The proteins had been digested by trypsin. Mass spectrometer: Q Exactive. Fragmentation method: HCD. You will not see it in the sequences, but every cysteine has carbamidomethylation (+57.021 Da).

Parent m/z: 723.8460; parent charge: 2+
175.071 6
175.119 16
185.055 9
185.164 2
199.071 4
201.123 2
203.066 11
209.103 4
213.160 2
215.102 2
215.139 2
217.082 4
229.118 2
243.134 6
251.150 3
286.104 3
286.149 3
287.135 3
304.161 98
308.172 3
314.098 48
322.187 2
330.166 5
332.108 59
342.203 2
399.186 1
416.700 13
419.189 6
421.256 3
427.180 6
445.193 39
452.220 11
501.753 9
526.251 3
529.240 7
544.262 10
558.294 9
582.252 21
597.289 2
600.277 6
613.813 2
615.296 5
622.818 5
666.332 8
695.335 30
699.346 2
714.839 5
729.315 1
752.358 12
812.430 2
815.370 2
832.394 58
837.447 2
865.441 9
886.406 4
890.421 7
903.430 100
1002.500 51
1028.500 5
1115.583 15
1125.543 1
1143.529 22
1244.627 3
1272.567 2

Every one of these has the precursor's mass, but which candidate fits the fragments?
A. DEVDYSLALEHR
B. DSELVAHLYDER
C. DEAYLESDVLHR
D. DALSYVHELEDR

Result: B, DSELVAHLYDER. Matching b and y ions: 3 for A, 26 for B, 3 for C and 5 for D.

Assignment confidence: 0.99
Assignments:
m/z 175.071: a2
m/z 175.119: y1
m/z 185.055: b2-H2O
m/z 185.164: int LV-CO
m/z 199.071: int SE-H2O
m/z 203.066: b2
m/z 209.103: int AH
m/z 213.160: int LV
m/z 215.139: int EL-CO
m/z 217.082: int SE
m/z 243.134: int EL
m/z 251.150: int HL
m/z 286.149: y2-H2O
m/z 287.135: y2-NH3
m/z 304.161: y2
m/z 308.172: int VAH
m/z 314.098: b3-H2O
m/z 322.187: int AHL
m/z 330.166: int SEL
m/z 332.108: b3
m/z 342.203: int ELV
m/z 416.700: y6^2+
m/z 419.189: y3
m/z 421.256: int LVAH
m/z 427.180: b4-H2O
m/z 445.193: b4
m/z 452.220: y7^2+
m/z 501.753: y8^2+
m/z 526.251: b5-H2O
m/z 529.240: int HLYD
m/z 544.262: b5
m/z 558.294: y9^2+
m/z 582.252: y4
m/z 597.289: b6-H2O
m/z 613.813: y10-H2O^2+
m/z 615.296: b6
m/z 622.818: y10^2+
m/z 666.332: y11^2+
m/z 695.335: y5
m/z 714.839: precursor-H2O^2+
m/z 752.358: b7
m/z 815.370: y6-NH3
m/z 832.394: y6
m/z 837.447: a8
m/z 865.441: b8
m/z 886.406: y7-NH3
m/z 903.430: y7
m/z 1002.500: y8
m/z 1028.500: b9
m/z 1115.583: y9
m/z 1143.529: b10
m/z 1244.627: y10
m/z 1272.567: b11